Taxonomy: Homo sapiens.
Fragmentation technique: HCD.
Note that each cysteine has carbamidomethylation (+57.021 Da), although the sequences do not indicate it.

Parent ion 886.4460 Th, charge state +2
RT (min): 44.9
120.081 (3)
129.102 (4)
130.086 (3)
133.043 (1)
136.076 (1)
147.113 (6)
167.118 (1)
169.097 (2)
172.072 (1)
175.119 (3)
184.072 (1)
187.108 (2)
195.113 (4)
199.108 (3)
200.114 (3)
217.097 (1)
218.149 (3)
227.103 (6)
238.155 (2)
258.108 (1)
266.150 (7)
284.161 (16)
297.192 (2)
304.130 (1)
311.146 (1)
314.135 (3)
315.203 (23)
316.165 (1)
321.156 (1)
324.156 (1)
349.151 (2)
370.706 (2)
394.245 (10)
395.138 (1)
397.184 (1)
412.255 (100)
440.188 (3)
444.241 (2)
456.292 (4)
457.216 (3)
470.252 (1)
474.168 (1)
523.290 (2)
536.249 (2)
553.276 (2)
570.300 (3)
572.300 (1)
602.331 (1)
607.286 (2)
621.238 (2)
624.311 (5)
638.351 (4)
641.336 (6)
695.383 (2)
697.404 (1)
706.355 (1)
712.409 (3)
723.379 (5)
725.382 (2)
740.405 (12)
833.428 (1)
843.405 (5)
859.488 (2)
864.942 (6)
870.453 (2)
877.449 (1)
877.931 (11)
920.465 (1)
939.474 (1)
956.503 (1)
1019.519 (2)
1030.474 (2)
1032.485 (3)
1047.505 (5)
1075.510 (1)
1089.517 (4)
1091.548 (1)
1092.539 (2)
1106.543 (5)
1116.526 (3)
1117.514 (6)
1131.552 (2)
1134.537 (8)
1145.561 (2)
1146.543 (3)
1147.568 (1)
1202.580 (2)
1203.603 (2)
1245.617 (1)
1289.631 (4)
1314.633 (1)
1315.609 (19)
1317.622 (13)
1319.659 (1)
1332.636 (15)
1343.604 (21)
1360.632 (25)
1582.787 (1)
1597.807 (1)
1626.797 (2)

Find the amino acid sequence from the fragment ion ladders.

With m/z 886.4460 and charge 2+, the precursor has a neutral mass of 1770.877 Da.

y series (read from the C-terminus; start 19.018, water plus a proton):
y1 147.113: +128.095 = K
y2 218.149: +71.036 = A
y3 315.203: +97.054 = P
y4 412.255: +97.052 = P
y6 638.351: +226.096 = possibly E + P (order not shown)
y7 725.382: +87.031 = S
y9 1032.485: +307.103 = possibly C(+57.02) + F (order not shown)
y10 1131.552: +99.067 = V
y11 1202.580: +71.028 = A
From the final y ion to the whole peptide (MH+): 569.30 = a gap, left open

b ions: N-terminus first, starting mass one proton (1.007):
b? 200.114: +199.107 = possibly A + Q (order not shown)
b? 457.216: +257.102 = possibly A + W, or C(+57.02) + P, or E + Q (order not shown)
b? 570.300: +113.084 = L/I
b? 641.336: +71.036 = A
b? 740.405: +99.069 = V
b? 1047.505: +307.100 = possibly C(+57.02) + F (order not shown)
b? 1134.537: +87.032 = S
b? 1360.632: +226.095 = possibly E + P (order not shown)

Combined: <gap 199.107><gap 257.102>LAV<gap 307.100>S<gap 226.095>PPAK. These steps give only the mass of each gap. Read L as L or I.

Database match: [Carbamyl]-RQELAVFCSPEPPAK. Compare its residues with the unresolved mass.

[Carbamyl]-R weighs 199.107, for the gap of 199.107.
QE weighs 257.101, for the gap of 257.102.
FC[Carbamidomethyl] weighs 307.099, for the gap of 307.100.
PE weighs 226.095, for the gap of 226.095.
Peptide mass: 1770.872 Da (calculated).

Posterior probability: 0.99
Annotated peaks: 412.255 is y4, 1360.632 is b11, 315.203 is y3, 1343.604 is b11-NH3, 1332.636 is a11, 740.405 is b6, 877.931 is parent-NH3 2+, 394.245 is y4-H2O, 1134.537 is b9, 266.150 is internal PPA, 641.336 is b5, 147.113 is y1, 227.103 is internal PE, 1117.514 is b9-NH3, 723.379 is b6-NH3, 1106.543 is a9, 1047.505 is b8, 624.311 is b5-NH3, 638.351 is y6, 195.113 is internal PP, 129.102 is y1-H2O, 1032.485 is y9, 314.135 is internal SPE, 712.409 is a6, 457.216 is b3, 120.081 is immonium F, 570.300 is b4, 440.188 is b3-NH3, 199.108 is internal PE-CO, 1116.526 is b9-H2O, 200.114 is b1, 218.149 is y2, 130.086 is y1-NH3, 725.382 is y7, 553.276 is b4-NH3, 1030.474 is b8-NH3, 1202.580 is y11, 444.241 is b7 2+, 1131.552 is y10, 870.453 is b7-NH3, 297.192 is y3-H2O, 169.097 is internal PA, 523.290 is y5-H2O, 395.138 is internal FCS, 311.146 is b2-NH3, 133.043 is immonium C(cam), 258.108 is internal QE, 324.156 is internal PEP, 474.168 is internal CSPE, 167.118 is internal PP-CO